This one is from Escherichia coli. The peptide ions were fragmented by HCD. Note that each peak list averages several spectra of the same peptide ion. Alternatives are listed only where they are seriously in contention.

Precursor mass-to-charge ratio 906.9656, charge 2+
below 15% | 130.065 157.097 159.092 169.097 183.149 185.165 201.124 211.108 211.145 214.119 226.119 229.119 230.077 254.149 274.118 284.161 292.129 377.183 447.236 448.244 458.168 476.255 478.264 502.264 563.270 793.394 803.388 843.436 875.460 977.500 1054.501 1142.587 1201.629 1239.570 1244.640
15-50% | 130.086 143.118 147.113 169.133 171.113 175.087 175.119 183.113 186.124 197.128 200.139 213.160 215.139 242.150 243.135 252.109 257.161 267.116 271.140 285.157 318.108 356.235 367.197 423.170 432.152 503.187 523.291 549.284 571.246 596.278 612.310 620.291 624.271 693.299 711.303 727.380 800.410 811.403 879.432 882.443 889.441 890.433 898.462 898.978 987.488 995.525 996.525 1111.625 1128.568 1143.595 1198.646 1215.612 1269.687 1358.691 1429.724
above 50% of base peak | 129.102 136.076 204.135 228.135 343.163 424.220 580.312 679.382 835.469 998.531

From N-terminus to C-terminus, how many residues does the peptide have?
Number of residues: 19.

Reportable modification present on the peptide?
Yes. Mods: deamidation on N7.

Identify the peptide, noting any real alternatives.
VGGGIAN[Deamidated]TFIAAQGHDVGK
Match confidence: 99%

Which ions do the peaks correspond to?
147.11: y1, 204.14: y2, 612.31: y6, 811.40: y8, 882.44: y9, 995.53: y10, 1142.59: y11, 800.41: y16++, 157.10: b2, 214.12: b3, 271.14: b4, 1201.63: b13, 130.09: y1-NH3, 793.39: y8-H2O, 129.10: a2, 186.12: a3, 898.46: parent-NH3++, 898.98: parent-NH3++ isotope

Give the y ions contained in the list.
y1, y2, y6, y8, y9, y10, y11 and y16.

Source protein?
Phosphoglycerate kinase (pgk, P0A799), residues 213 to 231.

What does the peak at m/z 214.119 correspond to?
Identity of m/z 214.119: b3 - the first 3 residues (VGG), charge 1+.